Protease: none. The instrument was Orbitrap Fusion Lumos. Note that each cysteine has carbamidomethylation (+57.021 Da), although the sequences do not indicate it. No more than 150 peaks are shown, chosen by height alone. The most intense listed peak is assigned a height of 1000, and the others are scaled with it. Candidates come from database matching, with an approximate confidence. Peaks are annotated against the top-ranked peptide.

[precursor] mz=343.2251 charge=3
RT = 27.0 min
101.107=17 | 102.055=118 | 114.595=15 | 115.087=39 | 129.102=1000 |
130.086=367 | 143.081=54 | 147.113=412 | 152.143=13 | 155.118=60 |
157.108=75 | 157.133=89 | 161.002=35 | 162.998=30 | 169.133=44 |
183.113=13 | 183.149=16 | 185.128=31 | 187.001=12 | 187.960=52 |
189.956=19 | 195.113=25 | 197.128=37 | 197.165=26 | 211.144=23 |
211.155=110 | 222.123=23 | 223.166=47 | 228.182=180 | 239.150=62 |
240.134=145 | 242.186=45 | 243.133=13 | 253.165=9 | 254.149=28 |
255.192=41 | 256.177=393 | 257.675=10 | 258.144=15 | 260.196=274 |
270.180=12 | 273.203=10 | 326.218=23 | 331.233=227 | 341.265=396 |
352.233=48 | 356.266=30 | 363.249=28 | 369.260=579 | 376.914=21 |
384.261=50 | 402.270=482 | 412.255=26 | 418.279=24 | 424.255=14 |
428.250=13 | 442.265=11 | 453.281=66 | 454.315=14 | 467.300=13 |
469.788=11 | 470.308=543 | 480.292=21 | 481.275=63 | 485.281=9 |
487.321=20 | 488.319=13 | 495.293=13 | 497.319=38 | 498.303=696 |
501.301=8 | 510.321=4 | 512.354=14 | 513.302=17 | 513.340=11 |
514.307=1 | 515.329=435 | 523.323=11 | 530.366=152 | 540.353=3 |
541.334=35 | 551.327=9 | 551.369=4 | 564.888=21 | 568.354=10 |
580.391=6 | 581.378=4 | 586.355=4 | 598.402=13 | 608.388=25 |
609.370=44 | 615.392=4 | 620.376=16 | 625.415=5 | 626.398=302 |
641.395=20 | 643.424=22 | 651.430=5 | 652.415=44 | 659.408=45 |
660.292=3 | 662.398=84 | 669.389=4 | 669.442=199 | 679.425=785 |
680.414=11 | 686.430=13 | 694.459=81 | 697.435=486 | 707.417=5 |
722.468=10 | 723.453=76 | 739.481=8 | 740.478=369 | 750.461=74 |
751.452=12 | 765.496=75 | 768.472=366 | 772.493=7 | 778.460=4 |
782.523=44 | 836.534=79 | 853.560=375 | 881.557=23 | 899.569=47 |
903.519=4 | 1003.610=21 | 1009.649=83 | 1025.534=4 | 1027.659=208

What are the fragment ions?
147.113 is y1 +K, 260.196 is y2 +L, 331.233 is y3 +A, 402.270 is y4 +A, 530.366 is y5 +K, 659.408 is y6 +E, 772.493 is y7 +L, 256.177 is b2 +RV, 369.260 is b3 +L, 498.303 is b4 +E, 626.398 is b5 +K, 697.435 is b6 +A, 768.472 is b7 +A, 881.557 is b8 +L, 129.102 is y1-H2O, 130.086 is y1-NH3, 242.186 is y2-H2O, 384.261 is y4-H2O, 513.340 is y5-NH3, 641.395 is y6-H2O, 239.150 is b2-NH3, 352.233 is b3-NH3, 480.292 is b4-H2O, 481.275 is b4-NH3, 608.388 is b5-H2O, 609.370 is b5-NH3, 679.425 is b6-H2O, 680.414 is b6-NH3, 750.461 is b7-H2O, 751.452 is b7-NH3, 228.182 is a2, 341.265 is a3, 470.308 is a4, 598.402 is a5, 669.442 is a6, 740.478 is a7, 853.560 is a8, 1027.659 is parent, 115.087 is AA-CO internal, 143.081 is AA internal, 157.133 is AL-CO internal, 185.128 is AL internal, 240.134 is EK-H2O internal, 243.133 is LE internal, 258.144 is EK internal, 442.265 is LEKA internal, 101.107 is imm. K, 102.055 is imm. E

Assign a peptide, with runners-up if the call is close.
RVLEKAALK
How sure: confident

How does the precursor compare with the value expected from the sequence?
The m/z should be 343.2256 in theory, so the error is -1.5 ppm.